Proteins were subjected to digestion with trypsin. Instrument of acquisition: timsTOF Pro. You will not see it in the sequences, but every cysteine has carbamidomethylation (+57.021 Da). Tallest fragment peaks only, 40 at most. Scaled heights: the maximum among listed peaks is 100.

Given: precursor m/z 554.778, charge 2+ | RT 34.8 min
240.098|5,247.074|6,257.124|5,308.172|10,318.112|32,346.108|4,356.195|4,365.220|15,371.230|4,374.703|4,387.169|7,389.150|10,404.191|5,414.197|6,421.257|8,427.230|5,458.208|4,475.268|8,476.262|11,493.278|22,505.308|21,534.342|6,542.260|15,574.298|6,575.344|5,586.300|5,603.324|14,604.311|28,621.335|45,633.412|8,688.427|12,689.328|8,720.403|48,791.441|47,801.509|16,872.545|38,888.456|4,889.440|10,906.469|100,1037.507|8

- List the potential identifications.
  AMDAVQQFAK
Confidence: 0.99
Competing matches: n/a

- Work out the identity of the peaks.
  365.22 → y(3)
493.28 → y(4)
621.34 → y(5)
720.40 → y(6)
791.44 → y(7)
906.47 → y(8)
1037.51 → y(9)
318.11 → b(3)
389.15 → b(4)
475.27 → y(4)-H2O
604.31 → y(5)-NH3
888.46 → y(8)-H2O
889.44 → y(8)-NH3
247.07 → internal MD
257.12 → internal QQ
356.20 → internal VQQ
404.19 → internal QQF
414.20 → internal DAVQ
427.23 → internal AVQQ

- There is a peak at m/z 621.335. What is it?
  The signal at m/z 621.335 is annotated y(5): the last 5 residues (QQFAK), charge 1+.

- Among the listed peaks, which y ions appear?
  y3, y4, y5, y6, y7, y8 and y9.